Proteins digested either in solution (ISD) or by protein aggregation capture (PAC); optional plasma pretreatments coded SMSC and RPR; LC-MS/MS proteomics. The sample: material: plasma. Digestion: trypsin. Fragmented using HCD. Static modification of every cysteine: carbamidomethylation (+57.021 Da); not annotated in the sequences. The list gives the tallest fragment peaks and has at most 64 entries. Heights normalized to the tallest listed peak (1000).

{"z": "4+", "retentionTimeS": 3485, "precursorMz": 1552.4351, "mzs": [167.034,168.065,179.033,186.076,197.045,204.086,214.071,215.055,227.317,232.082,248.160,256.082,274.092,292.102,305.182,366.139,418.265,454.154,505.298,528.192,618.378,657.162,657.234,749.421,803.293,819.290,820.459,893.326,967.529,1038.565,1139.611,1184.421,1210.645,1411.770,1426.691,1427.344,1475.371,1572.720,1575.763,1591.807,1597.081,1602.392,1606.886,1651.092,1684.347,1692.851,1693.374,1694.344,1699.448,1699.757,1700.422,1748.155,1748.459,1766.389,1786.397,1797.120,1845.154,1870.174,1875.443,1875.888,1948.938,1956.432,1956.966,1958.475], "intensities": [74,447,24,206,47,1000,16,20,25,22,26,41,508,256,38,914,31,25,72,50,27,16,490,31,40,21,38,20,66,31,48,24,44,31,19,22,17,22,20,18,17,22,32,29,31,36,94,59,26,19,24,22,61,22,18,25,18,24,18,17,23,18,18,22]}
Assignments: none
First choice: no confident match